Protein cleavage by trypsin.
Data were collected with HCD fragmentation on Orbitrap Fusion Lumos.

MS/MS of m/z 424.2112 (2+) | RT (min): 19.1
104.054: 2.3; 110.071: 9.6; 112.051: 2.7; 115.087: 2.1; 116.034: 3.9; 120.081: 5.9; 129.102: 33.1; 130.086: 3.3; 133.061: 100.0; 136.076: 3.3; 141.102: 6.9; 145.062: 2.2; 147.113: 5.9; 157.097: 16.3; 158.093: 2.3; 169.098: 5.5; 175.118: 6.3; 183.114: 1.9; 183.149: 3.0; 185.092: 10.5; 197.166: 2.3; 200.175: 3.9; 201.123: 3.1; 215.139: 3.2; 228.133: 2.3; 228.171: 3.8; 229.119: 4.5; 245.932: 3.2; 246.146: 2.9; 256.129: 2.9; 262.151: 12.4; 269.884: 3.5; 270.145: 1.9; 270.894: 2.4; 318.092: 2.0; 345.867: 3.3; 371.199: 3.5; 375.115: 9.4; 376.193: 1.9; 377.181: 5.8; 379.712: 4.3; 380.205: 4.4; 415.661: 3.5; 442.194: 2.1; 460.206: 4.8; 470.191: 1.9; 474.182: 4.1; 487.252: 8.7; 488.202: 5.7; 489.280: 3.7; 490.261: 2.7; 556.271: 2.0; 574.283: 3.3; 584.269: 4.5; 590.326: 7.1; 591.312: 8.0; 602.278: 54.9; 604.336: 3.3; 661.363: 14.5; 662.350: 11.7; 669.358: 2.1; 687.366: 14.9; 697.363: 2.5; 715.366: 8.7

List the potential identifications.
1. KVGSDDLN: 0.95

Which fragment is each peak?
133.061 (y1), 602.278 (b6), 129.102 (internal VG-CO), 157.097 (internal VG), 687.366 (a7), 375.115 (internal GSDD), 715.366 (b7), 487.252 (b5), 229.119 (y2-NH3), 584.269 (b6-H2O), 200.175 (a2), 116.034 (y1-NH3), 228.171 (b2), 574.283 (a6), 246.146 (y2), 228.133 (y2-H2O), 145.062 (internal GS), 318.092 (internal SDD)

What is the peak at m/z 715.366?
Peak m/z 715.366 -> b7: the first 7 residues (KVGSDDL), charge 1+.

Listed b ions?
b2, b5, b6 and b7.

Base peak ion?
m/z 133.061 is due to y1, that is, the last residue (N), charge 1+.